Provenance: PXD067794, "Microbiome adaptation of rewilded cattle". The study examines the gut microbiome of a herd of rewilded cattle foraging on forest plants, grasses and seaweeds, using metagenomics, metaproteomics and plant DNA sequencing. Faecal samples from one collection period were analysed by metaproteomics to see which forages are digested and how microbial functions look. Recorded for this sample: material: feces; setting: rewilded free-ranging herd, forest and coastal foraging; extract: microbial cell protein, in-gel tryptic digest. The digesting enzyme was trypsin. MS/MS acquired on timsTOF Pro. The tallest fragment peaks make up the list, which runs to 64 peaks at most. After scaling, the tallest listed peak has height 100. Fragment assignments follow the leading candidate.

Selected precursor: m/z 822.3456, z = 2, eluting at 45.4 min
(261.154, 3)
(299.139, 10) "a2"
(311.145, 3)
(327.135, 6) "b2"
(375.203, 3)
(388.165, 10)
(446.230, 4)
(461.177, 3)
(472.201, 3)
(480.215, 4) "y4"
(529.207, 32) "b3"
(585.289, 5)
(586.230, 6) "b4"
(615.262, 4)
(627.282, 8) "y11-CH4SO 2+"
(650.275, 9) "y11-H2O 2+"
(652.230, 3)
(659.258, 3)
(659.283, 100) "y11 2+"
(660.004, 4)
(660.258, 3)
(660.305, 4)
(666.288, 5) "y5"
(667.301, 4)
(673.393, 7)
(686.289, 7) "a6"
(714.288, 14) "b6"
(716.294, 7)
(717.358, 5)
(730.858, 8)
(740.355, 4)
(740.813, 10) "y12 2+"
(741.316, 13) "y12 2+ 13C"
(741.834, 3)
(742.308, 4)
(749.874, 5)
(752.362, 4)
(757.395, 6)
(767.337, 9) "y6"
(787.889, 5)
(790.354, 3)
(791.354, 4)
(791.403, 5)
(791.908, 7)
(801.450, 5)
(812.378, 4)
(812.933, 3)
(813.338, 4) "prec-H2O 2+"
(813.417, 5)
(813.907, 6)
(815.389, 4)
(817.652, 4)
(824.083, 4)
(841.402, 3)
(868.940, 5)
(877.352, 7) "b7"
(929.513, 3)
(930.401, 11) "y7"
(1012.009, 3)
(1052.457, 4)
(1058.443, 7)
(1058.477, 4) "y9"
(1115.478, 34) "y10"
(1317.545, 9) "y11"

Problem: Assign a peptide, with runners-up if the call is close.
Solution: YYW(+15.99)GGAYTWDM(+15.99)AK (85%) or YYW(+15.99)GGAYTW(+15.99)DMAK (5%)

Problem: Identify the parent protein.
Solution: Fibrinogen beta chain (FGB, P02676), residues 423 to 435.

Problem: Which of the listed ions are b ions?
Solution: b2, b3, b4, b6 and b7.

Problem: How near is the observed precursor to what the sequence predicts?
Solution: Calculated m/z 822.3454 implies an error of +0.3 ppm.

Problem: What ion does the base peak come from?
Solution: For m/z 659.283, the assignment is y11 2+: the last 11 residues (WGGAYTWDMAK), charge 2+.